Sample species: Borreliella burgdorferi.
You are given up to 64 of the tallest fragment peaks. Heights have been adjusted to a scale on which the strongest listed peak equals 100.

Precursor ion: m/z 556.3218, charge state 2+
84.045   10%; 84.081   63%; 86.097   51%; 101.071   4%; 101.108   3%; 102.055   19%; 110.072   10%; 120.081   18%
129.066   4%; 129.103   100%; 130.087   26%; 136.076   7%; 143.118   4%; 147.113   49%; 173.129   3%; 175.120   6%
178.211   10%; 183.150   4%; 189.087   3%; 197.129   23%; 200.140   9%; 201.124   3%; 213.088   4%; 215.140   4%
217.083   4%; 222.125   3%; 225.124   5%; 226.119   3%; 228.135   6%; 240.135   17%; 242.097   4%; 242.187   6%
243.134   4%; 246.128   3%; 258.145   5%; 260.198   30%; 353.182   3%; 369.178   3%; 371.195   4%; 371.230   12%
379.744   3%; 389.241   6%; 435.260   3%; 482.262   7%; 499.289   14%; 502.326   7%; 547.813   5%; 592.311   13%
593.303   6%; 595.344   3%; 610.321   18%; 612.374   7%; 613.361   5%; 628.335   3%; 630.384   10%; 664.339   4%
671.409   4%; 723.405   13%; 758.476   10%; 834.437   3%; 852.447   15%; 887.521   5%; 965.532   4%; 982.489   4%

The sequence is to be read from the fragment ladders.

Neutral precursor mass: 1110.629 Da, from m/z 556.3218 at charge 2+.

The y ladder begins at 19.018 (water plus a proton) and is read from the C-terminus:
y1 147.113: +128.095 = K
y2 260.198: +113.085 = L/I
y3 389.241: +129.043 = E
y4 502.326: +113.085 = L/I
y5 630.384: +128.058 = Q
y6 758.476: +128.092 = K
y7 887.521: +129.045 = E
Subtracting the last y ion from MH+: 224.12 = unidentified residues

Beginning at a proton (1.007), read the b ions from the N-terminus:
b? 225.124: +224.117 = unidentified residues
b? 482.262: +257.138 = perhaps E + K, or R + T (order unknown)
b? 610.321: +128.059 = Q
b? 723.405: +113.084 = L/I
b? 852.447: +129.042 = E
b? 965.532: +113.085 = L/I
Last b ion to whole peptide (MH+, less water): 128.09 = K

The steps fix <224.117>EKQLELK, where a mass stands for residues that they leave open. L stands for leucine or isoleucine, which have the same mass.

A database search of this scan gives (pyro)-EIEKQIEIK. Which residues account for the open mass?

Gap 224.117 -> (pyro)-EI (224.116)
Total: 1110.628 Da calculated, 1110.629 Da from the precursor.

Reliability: confident
Peak annotations: 84.05 (a1+), 84.08 (imm. K-NH3), 86.10 (imm. L/I), 101.07 (imm. Q), 101.11 (imm. K), 102.06 (imm. E), 129.10 (y1-H2O+), 130.09 (y1-NH3+), 147.11 (y1+), 197.13 (a2+), 215.14 (internal IE-CO), 225.12 (b2+), 240.14 (internal EK-H2O), 242.19 (y2-H2O+), 243.13 (internal IE), 258.15 (internal EK), 260.20 (y2+), 353.18 (internal QIE-H2O), 371.20 (internal QIE), 371.23 (y3-H2O+), 379.74 (y6++), 389.24 (y3+), 435.26 (y7-H2O++), 482.26 (b4+), 499.29 (internal IEKQ), 502.33 (y4+), 547.81 (precursor-NH3++), 592.31 (b5-H2O+), 610.32 (b5+), 612.37 (y5-H2O+), 613.36 (y5-NH3+), 630.38 (y5+), 723.41 (b6+), 758.48 (y6+), 834.44 (b7-H2O+), 852.45 (b7+), 887.52 (y7+), 965.53 (b8+)